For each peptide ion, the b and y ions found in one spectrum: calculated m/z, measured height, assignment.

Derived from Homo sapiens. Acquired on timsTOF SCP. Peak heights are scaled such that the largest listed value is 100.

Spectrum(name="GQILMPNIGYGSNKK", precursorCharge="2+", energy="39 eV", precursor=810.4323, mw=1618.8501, Mz=np.array([299.171,389.251,412.255,476.283,533.304,543.296,696.367,753.389,754.392,866.473,867.476,980.516,1077.569,1208.609,1321.693]), intensity=np.array([73,30,88,73,22,66,33,58,33,24,32,64,100,28,14]), ion=["b3","y3","b4","y4","y5","b5","y6","y7","b7","y8","b8","y9","y10","y11","y12"])

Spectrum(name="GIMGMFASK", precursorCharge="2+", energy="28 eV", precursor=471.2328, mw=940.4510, Mz=np.array([305.182,452.250,583.291,640.312,708.321,771.353]), intensity=np.array([39,58,94,100,4,93]), ion=["y3","y4","y5","y6","b7","y7"])

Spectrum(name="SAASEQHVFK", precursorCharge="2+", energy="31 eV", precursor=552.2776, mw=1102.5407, Mz=np.array([294.181,393.250,530.309,574.247,658.367,787.410,810.374,874.442,945.479]), intensity=np.array([88,72,65,65,56,100,76,44,71]), ion=["y2","y3","y4","b6","y5","y6","b8","y7","y8"])

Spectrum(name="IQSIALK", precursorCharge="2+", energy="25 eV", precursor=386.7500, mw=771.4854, Mz=np.array([242.150,329.182,331.234,442.266,444.318,513.303,531.350,626.387,659.409]), intensity=np.array([25,36,46,34,27,11,100,26,36]), ion=["b2","b3","y3","b4","y4","b5","y5","b6","y6"])

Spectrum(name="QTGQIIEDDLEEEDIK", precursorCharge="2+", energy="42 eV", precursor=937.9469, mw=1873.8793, Mz=np.array([230.114,260.197,287.135,375.224,415.194,504.266,528.278,633.309,641.362,762.352,770.404,875.436,885.431,990.463,1105.490,1234.532,1242.585,1347.616]), intensity=np.array([36,54,33,27,49,100,38,18,33,20,28,20,10,24,30,31,23,36]), ion=["b2","y2","b3","y3","b4","y4","b5","y5","b6","y6","b7","y7","b8","y8","y9","y10","b11","y11"])

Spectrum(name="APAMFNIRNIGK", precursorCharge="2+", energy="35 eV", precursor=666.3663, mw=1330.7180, Mz=np.array([240.134,431.261,518.243,587.362,700.446,745.370,814.489,901.471,961.558,1092.598,1128.598,1163.635]), intensity=np.array([45,100,51,49,25,50,95,21,15,42,38,51]), ion=["b3","y4","b5","y5","y6","b7","y7","b8","y8","y9","b10","y10"])

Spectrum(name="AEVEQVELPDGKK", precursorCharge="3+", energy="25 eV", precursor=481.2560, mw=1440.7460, Mz=np.array([272.658,300.155,329.200,332.229,393.721,429.198,443.256,447.256,507.285,544.309,557.257,621.340,656.325,657.393,685.862,785.368,786.436,885.504,1013.563,1142.605]), intensity=np.array([59,45,29,34,3,23,34,23,34,100,33,46,35,39,26,21,28,35,22,12]), ion=["y5 2+","b3","y6 2+","y3","y7 2+","b4","y8 2+","y4","y9 2+","y5","b5","y11 2+","b6","y6","y12 2+","b7","y7","y8","y9","y10"])

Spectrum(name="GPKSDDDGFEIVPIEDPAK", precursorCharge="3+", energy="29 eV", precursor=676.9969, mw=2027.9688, Mz=np.array([283.176,315.203,370.208,385.208,430.230,434.742,524.715,559.272,581.257,600.262,630.791,672.356,679.317,769.409,868.477,919.379,981.562,1048.422,1110.604,1161.506,1314.694]), intensity=np.array([81,28,57,85,30,57,100,52,82,53,12,43,99,56,46,29,54,47,55,17,6]), ion=["b3","y3","b4","y7 2+","y4","y8 2+","b10 2+","y5","b11 2+","b6","b12 2+","y6","b13 2+","y7","y8","b9","y9","b10","y10","b11","y12"])

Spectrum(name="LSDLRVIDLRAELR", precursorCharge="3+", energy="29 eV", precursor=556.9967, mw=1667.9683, Mz=np.array([288.203,316.150,379.238,488.283,912.515]), intensity=np.array([32,30,100,35,24]), ion=["y2","b3","y6 2+","y4","b8"])

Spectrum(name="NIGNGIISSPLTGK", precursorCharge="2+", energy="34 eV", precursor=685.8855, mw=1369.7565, Mz=np.array([285.156,305.182,399.199,418.266,456.220,515.319,569.304,602.351,682.388,689.383,802.467,915.551,972.572,1086.615,1143.637]), intensity=np.array([82,66,40,49,27,39,39,63,73,75,100,43,38,55,50]), ion=["b3","y3","b4","y4","b5","y5","b6","y6","b7","y7","y8","y9","y10","y11","y12"])

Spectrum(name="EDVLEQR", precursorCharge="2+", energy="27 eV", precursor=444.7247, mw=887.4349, Mz=np.array([303.178,344.145,432.220,457.229,545.304,644.373,759.400]), intensity=np.array([73,48,100,39,95,33,43]), ion=["y2","b3","y3","b4","y4","y5","y6"])

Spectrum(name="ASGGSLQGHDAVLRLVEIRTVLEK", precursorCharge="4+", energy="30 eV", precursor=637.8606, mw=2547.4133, Mz=np.array([360.151,429.774,795.374,845.947,987.583]), intensity=np.array([92,100,36,86,52]), ion=["b5","y7 2+","b9","b17 2+","y8"])

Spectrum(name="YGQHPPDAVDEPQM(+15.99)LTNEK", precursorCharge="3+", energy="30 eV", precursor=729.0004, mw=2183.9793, Mz=np.array([276.155,390.198,433.693,483.227,486.210,488.742,491.246,540.741,553.263,583.262,604.330,605.262,610.777,653.789,660.311,717.818,751.365,753.343,791.336,795.342,847.878,850.396,866.379,879.424,955.423,965.448,976.477,1011.465,1080.474,1105.519,1209.517,1220.546]), intensity=np.array([64,42,53,51,41,100,46,67,50,22,39,100,70,99,48,44,32,9,47,30,19,10,31,31,42,8,30,30,19,20,43,34]), ion=["y2","y3","b8 2+","b9 2+","b4","y8 2+","y4","b10 2+","y9 2+","b5","y5","b11 2+","y10 2+","b12 2+","y11 2+","b13 2+","y6","y13 2+","b14 2+","b7","b15 2+","y15 2+","b8","y7","b17 2+","b9","y8","y18 2+","b10","y9","b11","y10"])